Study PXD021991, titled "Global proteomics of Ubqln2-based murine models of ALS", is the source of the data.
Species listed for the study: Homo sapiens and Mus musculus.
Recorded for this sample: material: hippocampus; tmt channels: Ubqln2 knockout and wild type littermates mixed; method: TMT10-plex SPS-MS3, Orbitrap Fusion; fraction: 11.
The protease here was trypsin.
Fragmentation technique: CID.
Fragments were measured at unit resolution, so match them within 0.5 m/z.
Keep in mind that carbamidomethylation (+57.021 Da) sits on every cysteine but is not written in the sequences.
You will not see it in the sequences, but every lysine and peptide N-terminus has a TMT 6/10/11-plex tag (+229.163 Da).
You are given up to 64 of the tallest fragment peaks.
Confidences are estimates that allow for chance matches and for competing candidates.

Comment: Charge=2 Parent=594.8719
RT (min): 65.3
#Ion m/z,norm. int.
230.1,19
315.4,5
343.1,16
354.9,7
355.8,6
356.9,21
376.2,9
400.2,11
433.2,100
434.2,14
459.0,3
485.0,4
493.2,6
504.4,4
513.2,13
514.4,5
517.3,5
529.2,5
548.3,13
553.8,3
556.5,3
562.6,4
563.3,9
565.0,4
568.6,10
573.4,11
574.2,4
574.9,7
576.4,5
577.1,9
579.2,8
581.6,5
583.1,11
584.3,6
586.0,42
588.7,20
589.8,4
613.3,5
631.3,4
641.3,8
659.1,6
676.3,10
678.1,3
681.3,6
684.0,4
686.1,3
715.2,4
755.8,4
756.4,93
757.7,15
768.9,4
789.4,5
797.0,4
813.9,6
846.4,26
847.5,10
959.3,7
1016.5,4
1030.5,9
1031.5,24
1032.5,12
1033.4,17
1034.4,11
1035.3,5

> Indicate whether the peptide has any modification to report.
No, none.

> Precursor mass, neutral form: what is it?
1187.729 Da, i.e. (m/z − 1.00728) × 2.

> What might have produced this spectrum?
LGLQDGK (99%)

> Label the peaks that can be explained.
343.1 [b1+], 376.2 [y1+], 400.2 [b2+], 433.2 [y2+], 434.2 [y2+ iso1], 513.2 [b3+], 548.3 [y3+], 586.0 [parent-H2O++], 641.3 [b4+], 676.3 [y4+], 756.4 [b5+], 789.4 [y5+], 846.4 [y6+], 847.5 [y6+ iso1]

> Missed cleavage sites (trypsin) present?
No.

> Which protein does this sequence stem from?
Spectrin beta chain, non-erythrocytic 2 (SPTBN2, O15020, Homo sapiens), residues 2298 to 2304; it is shared, with other genes numbering 1.